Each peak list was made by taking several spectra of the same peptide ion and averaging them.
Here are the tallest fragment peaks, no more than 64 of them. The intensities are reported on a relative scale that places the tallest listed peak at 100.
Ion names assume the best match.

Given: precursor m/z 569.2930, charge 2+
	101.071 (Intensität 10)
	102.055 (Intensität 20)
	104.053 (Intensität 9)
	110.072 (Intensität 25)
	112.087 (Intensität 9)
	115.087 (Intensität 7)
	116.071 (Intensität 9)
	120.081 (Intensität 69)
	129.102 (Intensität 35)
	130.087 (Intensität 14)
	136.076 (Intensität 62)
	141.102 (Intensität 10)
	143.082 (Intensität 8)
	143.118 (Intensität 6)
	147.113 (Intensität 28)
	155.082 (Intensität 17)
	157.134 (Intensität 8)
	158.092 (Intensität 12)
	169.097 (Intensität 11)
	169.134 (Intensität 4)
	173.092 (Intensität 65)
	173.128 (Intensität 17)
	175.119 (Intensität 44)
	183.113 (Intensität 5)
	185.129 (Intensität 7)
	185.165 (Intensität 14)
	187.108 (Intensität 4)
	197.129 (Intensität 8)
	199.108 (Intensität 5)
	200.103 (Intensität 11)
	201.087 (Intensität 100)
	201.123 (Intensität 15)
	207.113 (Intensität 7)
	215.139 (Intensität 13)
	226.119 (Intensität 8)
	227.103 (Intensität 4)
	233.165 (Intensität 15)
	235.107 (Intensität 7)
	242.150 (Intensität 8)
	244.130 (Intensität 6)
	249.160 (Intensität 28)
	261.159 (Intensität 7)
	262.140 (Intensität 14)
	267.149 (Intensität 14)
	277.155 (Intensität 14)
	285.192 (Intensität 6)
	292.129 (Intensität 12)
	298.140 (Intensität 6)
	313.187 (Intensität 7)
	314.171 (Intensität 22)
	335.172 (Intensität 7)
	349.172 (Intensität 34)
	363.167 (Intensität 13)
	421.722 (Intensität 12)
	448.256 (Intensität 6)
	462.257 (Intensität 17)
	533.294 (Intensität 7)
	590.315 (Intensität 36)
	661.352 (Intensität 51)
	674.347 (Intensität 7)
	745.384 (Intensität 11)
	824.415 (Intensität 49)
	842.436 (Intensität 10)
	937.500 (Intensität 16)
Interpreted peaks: 147.113 y1; 262.140 y2; 349.172 y3; 462.257 y4; 533.294 y5; 267.149 y5(2+); 590.315 y6; 661.352 y7; 824.415 y8; 937.500 y9; 201.087 b2; 314.171 b3; 129.102 y1-H2O; 130.087 y1-NH3; 244.130 y2-H2O; 173.092 a2; 157.134 int AL-CO; 173.128 int LS-CO; 183.113 int LS-H2O; 185.129 int AL; 200.103 int AGA; 201.123 int LS; 207.113 int YA-CO; 235.107 int YA; 242.150 int GAL; 249.160 int IY-CO; 277.155 int IY; 292.129 int YAG; 313.187 int AGAL; 363.167 int YAGA; 102.055 immonium E; 136.076 immonium Y
Matches:
1. AEIYAGALSDK	secure
Modifications: none
Explained intensity: 66%
Bonds covered: 9 of 10

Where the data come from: The sample is from Escherichia coli. Fragmentation = HCD.